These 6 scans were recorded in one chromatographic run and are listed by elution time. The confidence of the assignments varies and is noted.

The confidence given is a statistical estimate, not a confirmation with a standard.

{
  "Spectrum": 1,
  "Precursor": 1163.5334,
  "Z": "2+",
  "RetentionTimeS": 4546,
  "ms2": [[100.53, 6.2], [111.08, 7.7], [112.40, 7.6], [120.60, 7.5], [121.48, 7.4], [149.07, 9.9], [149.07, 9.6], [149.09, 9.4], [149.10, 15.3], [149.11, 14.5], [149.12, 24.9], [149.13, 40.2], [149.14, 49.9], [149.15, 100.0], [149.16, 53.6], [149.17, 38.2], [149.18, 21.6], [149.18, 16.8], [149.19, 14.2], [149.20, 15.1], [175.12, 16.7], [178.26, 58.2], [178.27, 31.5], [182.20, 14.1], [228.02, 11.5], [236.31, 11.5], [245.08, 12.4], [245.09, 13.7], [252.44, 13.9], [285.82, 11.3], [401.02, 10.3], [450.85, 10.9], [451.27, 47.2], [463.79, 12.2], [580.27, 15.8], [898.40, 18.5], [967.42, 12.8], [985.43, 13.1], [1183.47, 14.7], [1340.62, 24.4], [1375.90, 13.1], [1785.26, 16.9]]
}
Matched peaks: 451.27 [y3], 1340.62 [y11], 898.40 [b5], 175.12 [y1], 580.27 [b2], 985.43 [b6], 967.42 [b6-H2O]
First choice: (+304.21)-C(+57.02)DNGFSPPSGYSWDYLR via the M+1 peak
Conf.: very likely, 85%
Molecular formula: C98[13C]7H146N24[15N]2O32S
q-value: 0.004

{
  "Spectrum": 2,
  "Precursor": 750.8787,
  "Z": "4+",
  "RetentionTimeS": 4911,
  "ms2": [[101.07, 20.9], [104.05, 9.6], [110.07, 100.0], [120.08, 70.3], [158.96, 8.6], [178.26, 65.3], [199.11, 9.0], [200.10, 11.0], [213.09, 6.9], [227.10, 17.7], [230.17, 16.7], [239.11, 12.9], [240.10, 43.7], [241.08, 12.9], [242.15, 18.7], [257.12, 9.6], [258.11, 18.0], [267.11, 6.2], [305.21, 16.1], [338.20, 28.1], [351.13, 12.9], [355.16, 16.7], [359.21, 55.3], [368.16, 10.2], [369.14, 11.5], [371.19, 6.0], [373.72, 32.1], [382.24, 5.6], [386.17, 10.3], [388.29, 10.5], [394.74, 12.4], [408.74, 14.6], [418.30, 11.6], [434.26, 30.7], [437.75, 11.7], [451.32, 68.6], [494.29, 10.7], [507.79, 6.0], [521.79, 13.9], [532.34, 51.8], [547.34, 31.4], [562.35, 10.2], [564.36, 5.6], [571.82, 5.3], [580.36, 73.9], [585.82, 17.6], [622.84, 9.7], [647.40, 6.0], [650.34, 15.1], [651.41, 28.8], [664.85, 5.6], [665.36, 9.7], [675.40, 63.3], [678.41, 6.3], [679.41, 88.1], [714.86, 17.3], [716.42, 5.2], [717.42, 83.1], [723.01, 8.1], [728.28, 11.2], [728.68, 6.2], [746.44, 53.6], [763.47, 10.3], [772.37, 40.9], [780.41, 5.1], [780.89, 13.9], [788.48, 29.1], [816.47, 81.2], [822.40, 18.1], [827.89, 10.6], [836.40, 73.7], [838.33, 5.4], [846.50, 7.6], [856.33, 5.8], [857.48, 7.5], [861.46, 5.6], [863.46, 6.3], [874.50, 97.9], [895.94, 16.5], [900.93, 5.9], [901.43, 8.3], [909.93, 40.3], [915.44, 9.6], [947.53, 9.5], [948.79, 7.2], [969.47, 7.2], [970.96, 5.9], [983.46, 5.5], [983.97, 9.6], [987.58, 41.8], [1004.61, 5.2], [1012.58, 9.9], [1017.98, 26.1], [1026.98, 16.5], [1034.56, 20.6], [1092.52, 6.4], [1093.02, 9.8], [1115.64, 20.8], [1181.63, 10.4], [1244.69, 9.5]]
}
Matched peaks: 110.07 [H immonium], 679.41 [b3], 717.42 [y3], 816.47 [b4], 580.36 [y2], 836.40 [b11 2+], 120.08 [F immonium], 451.32 [y1], 359.21 [y3 2+], 532.34 [b2], 240.10 [EQ-H2O internal], 772.37 [b10 2+], 909.93 [b12 2+], 788.48 [a4], 651.41 [a3], 1017.98 [b14-H2O 2+], 101.07 [Q immonium], 1034.56 [y6], 258.11 [EQ internal], 227.10 [PE internal], 585.82 [b7 2+], 714.86 [b9 2+], 355.16 [PEQ internal], 1026.98 [b14 2+], 305.21 [whole tag], 650.34 [b8 2+], 408.74 [b4 2+], 521.79 [b6 2+], 239.11 [HE-CO internal], 418.30 [b1], 728.28 [PEQEED internal], 827.89 [b11-NH3 2+], 1181.63 [y7], 562.35 [y2-H2O], 665.36 [y8 2+ isotope], 915.44 [y12 2+], 983.97 [b13 2+ isotope], 104.05 [M immonium], 947.53 [y5], 199.11 [PE-CO internal], 901.43 [b12-NH3 2+], 728.68 [y15 3+], 267.11 [HE internal], 970.96 [y13-NH3 2+], 900.93 [b12-H2O 2+], 664.85 [y8 2+], 983.46 [b13 2+]
First choice: (+304.21)-LNFHPEQEEDQFFSMVHEK(+304.21) via the M+1 peak
Conf.: near certain, 99%
Molecular formula: C123[13C]14H201N29[15N]4O40S
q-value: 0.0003
Protein match: FAST kinase domain-containing protein 4 (Tbrg4, Q91YM4)
Protein's organism: Mus musculus

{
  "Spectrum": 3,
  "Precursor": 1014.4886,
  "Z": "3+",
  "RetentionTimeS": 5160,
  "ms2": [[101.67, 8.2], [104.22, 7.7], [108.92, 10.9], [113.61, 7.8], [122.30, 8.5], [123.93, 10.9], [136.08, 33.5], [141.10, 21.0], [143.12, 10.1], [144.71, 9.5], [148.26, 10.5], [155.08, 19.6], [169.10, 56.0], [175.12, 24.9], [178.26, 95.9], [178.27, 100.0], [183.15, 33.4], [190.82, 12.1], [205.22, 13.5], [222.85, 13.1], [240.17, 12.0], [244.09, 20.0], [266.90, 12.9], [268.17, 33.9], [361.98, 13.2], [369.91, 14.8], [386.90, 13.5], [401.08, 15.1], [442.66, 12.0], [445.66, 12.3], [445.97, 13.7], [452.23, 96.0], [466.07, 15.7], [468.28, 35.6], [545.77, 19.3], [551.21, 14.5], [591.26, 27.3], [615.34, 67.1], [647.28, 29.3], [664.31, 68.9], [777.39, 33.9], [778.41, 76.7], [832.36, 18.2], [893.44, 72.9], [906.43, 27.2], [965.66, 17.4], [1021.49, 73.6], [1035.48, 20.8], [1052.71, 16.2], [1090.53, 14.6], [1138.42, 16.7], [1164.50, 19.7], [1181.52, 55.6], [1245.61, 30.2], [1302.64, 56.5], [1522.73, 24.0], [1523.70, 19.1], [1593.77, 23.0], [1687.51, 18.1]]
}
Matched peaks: 452.23 [y3], 778.41 [b3], 1021.49 [b5], 893.44 [b4], 664.31 [y5], 615.34 [b2], 1302.64 [y11], 169.10 [PA internal], 1181.52 [b6], 468.28 [b1], 268.17 [PAV internal], 777.39 [y6], 136.08 [Y immonium], 1245.61 [y10], 647.28 [y5-NH3], 906.43 [y7], 175.12 [y1], 1522.73 [y13], 1593.77 [y14], 141.10 [PA-CO internal], 1035.48 [y8], 244.09 [DQ internal], 1164.50 [b6-NH3], 155.08 [GP internal]
First choice: (+304.21)-YFYDQC(+57.02)PAVAGYGPIEQ(+0.98)LPDYNR
Conf.: near certain, 99%
Molecular formula: C133[13C]7H198N30[15N]2O42S
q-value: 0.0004
Protein match: Cytochrome b-c1 complex subunit 1, mitochondrial (Uqcrc1, Q9CZ13)
Protein's organism: Mus musculus

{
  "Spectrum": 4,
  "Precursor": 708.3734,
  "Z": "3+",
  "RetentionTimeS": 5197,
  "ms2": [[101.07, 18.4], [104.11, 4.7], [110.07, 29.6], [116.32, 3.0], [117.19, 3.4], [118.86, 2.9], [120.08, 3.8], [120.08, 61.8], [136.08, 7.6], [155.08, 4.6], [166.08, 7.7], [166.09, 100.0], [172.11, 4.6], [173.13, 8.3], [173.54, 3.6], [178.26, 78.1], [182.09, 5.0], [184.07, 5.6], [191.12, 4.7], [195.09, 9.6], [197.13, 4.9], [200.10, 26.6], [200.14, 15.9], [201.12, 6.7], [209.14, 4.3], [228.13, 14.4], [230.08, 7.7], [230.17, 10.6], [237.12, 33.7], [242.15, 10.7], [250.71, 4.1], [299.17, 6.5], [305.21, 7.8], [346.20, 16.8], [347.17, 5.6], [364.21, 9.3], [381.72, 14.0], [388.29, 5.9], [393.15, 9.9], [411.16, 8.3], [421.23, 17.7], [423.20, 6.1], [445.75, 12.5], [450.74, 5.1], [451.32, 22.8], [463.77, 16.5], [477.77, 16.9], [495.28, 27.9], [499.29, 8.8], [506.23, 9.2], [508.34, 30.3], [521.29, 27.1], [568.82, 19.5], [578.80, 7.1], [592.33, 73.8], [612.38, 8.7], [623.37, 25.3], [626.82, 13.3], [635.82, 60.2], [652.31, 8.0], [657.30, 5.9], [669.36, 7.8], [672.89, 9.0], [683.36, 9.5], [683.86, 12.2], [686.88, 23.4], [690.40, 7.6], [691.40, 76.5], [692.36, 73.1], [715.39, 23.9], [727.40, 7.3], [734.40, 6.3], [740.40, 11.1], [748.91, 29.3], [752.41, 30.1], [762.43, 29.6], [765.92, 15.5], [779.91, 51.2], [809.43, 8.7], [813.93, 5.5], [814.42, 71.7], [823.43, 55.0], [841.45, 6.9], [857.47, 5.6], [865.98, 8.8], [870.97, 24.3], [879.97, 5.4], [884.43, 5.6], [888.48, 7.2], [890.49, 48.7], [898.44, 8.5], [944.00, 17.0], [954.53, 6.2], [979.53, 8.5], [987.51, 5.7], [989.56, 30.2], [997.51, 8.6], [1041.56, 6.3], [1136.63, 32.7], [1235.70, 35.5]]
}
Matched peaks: 166.09 [y1], 691.40 [b4], 592.33 [b3], 814.42 [b13-H2O 2+], 120.08 [F immonium], 823.43 [b13 2+], 779.91 [b12 2+], 890.49 [b6], 1235.70 [b9], 237.12 [y2], 1136.63 [b8], 989.56 [b7], 110.07 [H immonium], 762.43 [b5], 521.29 [b2], 200.10 [AQ internal], 870.97 [b14-H2O 2+], 715.39 [b11 2+], 686.88 [b10 2+], 101.07 [Q immonium], 944.00 [b15 2+], 200.14 [QV-CO internal], 228.13 [QV internal], 242.15 [LQ internal], 195.09 [HG internal], 411.16 [HGES internal], 173.13 [SL-CO internal], 305.21 [whole tag], 201.12 [SL internal], 299.17 [VAQ internal], 423.20 [VHGE internal], 347.17 [y3-H2O], 879.97 [b14 2+], 172.11 [AQ-CO internal]
First choice: (+304.21)-SEAVAQVFVHGESLQAF
Conf.: near certain, 99%
Molecular formula: C90[13C]7H148N22[15N]2O29
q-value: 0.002
Protein match: Long-chain-fatty-acid--CoA ligase 1 (Acsl1, P41216)
Protein's organism: Mus musculus
Cleavage: one end was not made by the enzyme

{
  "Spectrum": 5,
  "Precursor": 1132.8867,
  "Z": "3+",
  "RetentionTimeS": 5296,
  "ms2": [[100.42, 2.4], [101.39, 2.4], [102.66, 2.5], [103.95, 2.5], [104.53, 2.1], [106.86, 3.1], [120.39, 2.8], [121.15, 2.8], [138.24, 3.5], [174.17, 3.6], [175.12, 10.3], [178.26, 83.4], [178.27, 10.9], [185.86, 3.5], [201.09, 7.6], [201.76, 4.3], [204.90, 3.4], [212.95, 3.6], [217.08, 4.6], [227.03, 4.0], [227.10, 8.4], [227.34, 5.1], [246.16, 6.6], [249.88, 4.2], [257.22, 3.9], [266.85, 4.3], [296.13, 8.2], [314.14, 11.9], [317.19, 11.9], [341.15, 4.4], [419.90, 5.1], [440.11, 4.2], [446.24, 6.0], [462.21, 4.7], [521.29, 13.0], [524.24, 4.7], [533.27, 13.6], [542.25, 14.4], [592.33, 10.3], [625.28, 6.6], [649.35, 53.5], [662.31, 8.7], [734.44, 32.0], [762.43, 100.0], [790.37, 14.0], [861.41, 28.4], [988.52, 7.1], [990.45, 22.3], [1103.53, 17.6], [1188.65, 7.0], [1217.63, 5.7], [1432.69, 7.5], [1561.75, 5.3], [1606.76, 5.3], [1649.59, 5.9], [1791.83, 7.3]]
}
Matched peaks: 762.43 [b5], 649.35 [b4], 734.44 [a5], 861.41 [y8], 990.45 [y9], 1103.53 [y10], 542.25 [PESLD internal], 790.37 [y7], 533.27 [y5], 521.29 [b2], 314.14 [PES internal], 317.19 [y3], 592.33 [b3], 175.12 [y1], 662.31 [y6], 227.10 [PE internal], 296.13 [PES-H2O internal], 201.09 [EA internal], 1432.69 [y13], 988.52 [b7], 1188.65 [b9], 246.16 [y2], 446.24 [y4], 1561.75 [y14], 217.08 [ES internal]
First choice: (+304.21)-TDAGIPESLDTEAGTAESEILEAQESEAAR via the M+2 peak
Conf.: near certain, 99%
Molecular formula: C134[13C]7H229N35[15N]2O59
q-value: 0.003
Protein match: EH domain-binding protein 1-like protein 1 (Ehbp1l1, Q99MS7)
Protein's organism: Mus musculus

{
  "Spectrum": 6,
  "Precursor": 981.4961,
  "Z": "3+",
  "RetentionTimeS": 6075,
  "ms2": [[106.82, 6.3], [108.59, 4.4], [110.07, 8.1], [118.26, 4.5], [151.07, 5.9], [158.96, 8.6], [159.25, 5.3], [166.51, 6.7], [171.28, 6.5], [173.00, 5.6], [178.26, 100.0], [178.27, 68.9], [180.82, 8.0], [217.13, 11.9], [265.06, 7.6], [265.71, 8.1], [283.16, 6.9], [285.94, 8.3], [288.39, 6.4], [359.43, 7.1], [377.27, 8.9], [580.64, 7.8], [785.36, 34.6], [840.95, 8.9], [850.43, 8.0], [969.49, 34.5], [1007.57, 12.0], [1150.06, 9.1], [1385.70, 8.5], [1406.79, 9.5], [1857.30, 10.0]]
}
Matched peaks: 785.36 [b4], 969.49 [b6], 1385.70 [y11], 110.07 [H immonium], 850.43 [y6]
First choice: (+304.21)-DYSDLAPFITEGLEVHFVEHYR via the M+1 peak
Conf.: toss-up, 60%

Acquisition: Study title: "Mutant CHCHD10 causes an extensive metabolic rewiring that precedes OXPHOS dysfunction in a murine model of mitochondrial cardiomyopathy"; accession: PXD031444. In terms of species, the sample is from Mus musculus. Conditions of this sample: material: heart. Proteins were proteolysed with trypsin. Data were collected with HCD fragmentation on Orbitrap Fusion Lumos.